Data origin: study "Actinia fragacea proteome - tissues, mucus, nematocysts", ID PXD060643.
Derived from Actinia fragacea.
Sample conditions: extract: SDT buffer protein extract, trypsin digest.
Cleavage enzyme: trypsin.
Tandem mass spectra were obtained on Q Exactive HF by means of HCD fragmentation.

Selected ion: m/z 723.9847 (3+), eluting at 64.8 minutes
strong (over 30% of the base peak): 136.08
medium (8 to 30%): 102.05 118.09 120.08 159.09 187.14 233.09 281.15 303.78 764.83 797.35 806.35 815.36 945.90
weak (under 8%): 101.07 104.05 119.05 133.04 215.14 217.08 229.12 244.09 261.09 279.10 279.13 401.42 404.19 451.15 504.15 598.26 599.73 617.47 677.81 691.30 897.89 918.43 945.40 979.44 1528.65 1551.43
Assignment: TDGDDKPIHSEWFTMEYV
Assignment confidence: near certain, 99%
Alternatives: -
Modified residues: none
Chemical formula: C97H136N22O33S
Theoretical neutral mass: 2168.9361 Da
Error: -1.8 ppm
Matched intensity: 67%
Backbone bonds with an ion: 9 of 17
Cleavage: one end was not made by the enzyme
Stretches of unproven order: T1-D2, G3-D5, K6-H9, S10-E11, M15-E16
Peak identities:
118.09	y1
281.15	y2
217.08	b2
504.15	b5
979.44	b9
598.26	b11^2
691.30	b12^2
764.83	b13^2
815.36	b14^2
945.40	b16^2
806.35	b14-H2O^2
233.09	TM internal
261.09	ME internal
102.05	imm E
104.05	imm M
120.08	imm F
136.08	imm Y
159.09	imm W
945.90	b16^2 M+1